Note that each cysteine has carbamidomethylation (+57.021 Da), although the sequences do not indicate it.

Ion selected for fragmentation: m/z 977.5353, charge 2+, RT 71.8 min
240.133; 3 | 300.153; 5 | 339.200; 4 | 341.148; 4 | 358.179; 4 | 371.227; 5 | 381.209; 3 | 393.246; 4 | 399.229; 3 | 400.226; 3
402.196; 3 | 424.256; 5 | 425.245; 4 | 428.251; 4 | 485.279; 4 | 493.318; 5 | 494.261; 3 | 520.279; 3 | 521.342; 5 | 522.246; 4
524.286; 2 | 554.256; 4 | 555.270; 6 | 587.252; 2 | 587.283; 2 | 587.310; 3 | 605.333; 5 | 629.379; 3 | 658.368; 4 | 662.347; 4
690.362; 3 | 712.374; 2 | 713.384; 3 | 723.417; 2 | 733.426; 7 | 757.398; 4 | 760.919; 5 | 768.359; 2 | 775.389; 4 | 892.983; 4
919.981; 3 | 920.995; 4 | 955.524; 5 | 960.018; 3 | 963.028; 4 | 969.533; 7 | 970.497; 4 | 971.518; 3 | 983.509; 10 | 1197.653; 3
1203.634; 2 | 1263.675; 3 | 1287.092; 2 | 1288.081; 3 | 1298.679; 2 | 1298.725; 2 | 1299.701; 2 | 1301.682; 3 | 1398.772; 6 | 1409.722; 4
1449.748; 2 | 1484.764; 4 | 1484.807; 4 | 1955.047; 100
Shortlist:
* LGIDASVTTLSYPDKVFK: confident, 99%
Share of listed intensity explained: 17%
Bond coverage: 9 of 17
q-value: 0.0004
From protein: Membrane fusion protein, cobalt-zinc-cadmium efflux system (SAMN05444388_1217, A0A1M5VXF2)
Position in protein: 229-246
Taxon: Flavobacterium johnsoniae
Order not fixed by the main ion series: G2-D4, S6-V7, T9-L10, S11-Y12, P13-D14, V16-K18
What each peak is: y3 at 393.25, y4 at 521.34, y6 at 733.43, y8 at 983.51, y10 at 1197.65, y11 at 1298.68, y13 at 1484.81, y17^2 at 921.00, b4 at 399.23, b8 at 757.40, b4-H2O at 381.21, b12-H2O at 1203.63, a4 at 371.23

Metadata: Species sampled: Flavobacterium johnsoniae. Conditions of this sample: medium: CYE medium. The peptides come from proteins digested with trypsin. Spectrometer: timsTOF Pro.